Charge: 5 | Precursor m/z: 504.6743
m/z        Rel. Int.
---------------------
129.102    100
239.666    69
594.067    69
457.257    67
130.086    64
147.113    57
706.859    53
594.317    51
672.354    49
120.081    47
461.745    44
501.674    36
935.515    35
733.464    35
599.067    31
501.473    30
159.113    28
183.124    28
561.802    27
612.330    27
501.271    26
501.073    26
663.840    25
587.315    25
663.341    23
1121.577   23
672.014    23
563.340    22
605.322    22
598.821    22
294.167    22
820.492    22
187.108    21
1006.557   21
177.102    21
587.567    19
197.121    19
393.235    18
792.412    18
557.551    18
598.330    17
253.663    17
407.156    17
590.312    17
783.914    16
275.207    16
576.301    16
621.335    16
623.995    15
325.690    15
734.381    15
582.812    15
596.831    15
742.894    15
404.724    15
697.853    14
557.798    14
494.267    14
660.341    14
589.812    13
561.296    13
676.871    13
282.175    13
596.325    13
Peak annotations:
* 147.113 = y1
* 457.257 = y11 3+
* 742.894 = y12 2+
* 623.995 = y16 3+
* 672.014 = y18 3+
* 294.167 = b2
* 393.235 = b3
* 197.121 = b3 2+
* 253.663 = b4 2+
* 563.340 = b5
* 282.175 = b5 2+
* 325.690 = b6 2+
* 404.724 = b8 2+
* 461.745 = b9 2+
* 129.102 = y1-H2O
* 130.086 = y1-NH3
* 676.871 = y11-NH3 2+
* 734.381 = y12-NH3 2+
* 501.073 = prec-H2O 5+
* 501.271 = prec-NH3 5+
* 120.081 = F immonium
* 501.473 = prec-NH3 5+ 13C
* 501.674 = prec-NH3 5+ 13C2
* 672.354 = y18 3+ 13C
Best match: HRVIGSGTNLDSARFRYLLSEK
Conf.: 0.90
Molecular formula: C110H179N35O33
Precursor mass error: -2.1 ppm
Explained intensity: 44%
Bond coverage: 10 of 21
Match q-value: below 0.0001
Species: Trichoplusia ni
Precursor neutral mass: 2518.335 Da

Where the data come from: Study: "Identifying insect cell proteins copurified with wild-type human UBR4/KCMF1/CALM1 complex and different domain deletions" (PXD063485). Organism: Trichoplusia ni. Experimental condition: strain: High Five cells; material: purified recombinant human UBR4/KCMF1/CALM1 complex with copurified insect proteins; extract: HisTrap affinity and size-exclusion purification. The digesting enzyme was trypsin. Instrument: Orbitrap Exploris 480 (fragmentation by HCD).